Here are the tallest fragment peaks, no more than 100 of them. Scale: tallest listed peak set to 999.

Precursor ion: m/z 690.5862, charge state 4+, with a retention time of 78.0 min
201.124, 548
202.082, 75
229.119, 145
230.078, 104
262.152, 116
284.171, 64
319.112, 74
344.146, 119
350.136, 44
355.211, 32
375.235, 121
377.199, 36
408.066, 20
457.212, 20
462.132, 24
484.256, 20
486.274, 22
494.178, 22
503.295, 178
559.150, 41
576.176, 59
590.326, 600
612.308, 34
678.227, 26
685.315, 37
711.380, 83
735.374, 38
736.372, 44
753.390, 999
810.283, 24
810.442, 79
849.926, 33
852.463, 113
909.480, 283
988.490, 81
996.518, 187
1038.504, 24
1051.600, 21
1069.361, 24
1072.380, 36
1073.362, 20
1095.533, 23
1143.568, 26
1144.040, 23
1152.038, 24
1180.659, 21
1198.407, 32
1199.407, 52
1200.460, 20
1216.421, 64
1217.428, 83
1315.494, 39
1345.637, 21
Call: DLDINNVNYEEEMEKIVVQEAHK, 99%
Formula: C118H187N31O43S
Mass error: +1.3 ppm
Intensity explained: 26%
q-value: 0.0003
Protein's organism: Plasmodium falciparum
Measured neutral mass: 2758.316 Da
Residues whose order the peaks leave open: D1-L2, N8-Y9, E10-M13, E14-I16, H22-K23
Fragment annotation:
201.12 a2
229.12 b2
344.15 b3
711.38 y6
988.49 y16++
810.44 y7
284.17 y2
685.32 b6
612.31 y5
849.93 y14++
355.21 y3
1152.04 y19++
1180.66 y10
484.26 y4

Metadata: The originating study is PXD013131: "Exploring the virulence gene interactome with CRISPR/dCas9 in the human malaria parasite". The sample was sourced from Plasmodium falciparum 3D7. Sample details: strain: 3D7. Digestion of the proteins employed trypsin. Instrument: Q Exactive HF-X, HCD.